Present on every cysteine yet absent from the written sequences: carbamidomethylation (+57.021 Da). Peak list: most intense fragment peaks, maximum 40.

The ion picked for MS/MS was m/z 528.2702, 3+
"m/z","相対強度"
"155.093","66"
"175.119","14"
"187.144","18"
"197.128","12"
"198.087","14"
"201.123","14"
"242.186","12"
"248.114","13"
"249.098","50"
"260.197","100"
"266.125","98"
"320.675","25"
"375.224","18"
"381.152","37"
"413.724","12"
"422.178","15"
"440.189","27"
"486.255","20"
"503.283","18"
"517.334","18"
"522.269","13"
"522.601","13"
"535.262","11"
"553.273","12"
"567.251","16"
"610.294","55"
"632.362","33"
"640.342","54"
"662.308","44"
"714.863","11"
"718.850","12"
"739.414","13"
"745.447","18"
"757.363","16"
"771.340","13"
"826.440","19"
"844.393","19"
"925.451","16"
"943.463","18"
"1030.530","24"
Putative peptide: HQSSIGFSVHQN(deam)LK
Confidence in the match: very strong, 99%
Not ruled out: nothing close
Precursor error: -0.7 ppm
Share of listed intensity explained: 79%
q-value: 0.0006
Stretches of unproven order: H1-Q2
Explained peaks:
y2: 260.197
b2: 266.125
b6: 610.294
y5: 640.342
b2-NH3: 249.098
b12^2: 662.308
internal HQN(deam): 381.152
b4: 440.189
y5^2: 320.675
y9: 1030.530
y4-NH3: 486.255
b8: 844.393
y7: 826.440
b9: 943.463
y3: 375.224
y4: 503.283
b7: 757.363
b9-H2O: 925.451
b4-H2O: 422.178
internal SI: 201.123
precursor-NH3^3: 522.601
y6: 739.414
b2-H2O: 248.114
precursor-H2O^3: 522.269
y2-H2O: 242.186
y7^2: 413.724
b13^2: 718.850
b5: 553.273
y13-NH3^2: 714.863
b5-H2O: 535.262

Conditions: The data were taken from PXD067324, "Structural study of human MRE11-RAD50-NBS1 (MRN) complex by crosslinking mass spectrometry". Sample from Homo sapiens. Experimental condition: material: purified recombinant MRN complex with ATM and DNA; strain: Expi293F (expression host); treatment: BS3 crosslinking with 80 bp dsDNA, ATP and ATM; extract: in-gel trypsin digest. Protein digestion was performed with trypsin. The instrument used was Orbitrap Exploris 480. Peaks come from MaxQuant's processed lists, in which most multiply charged fragments are given as 1+.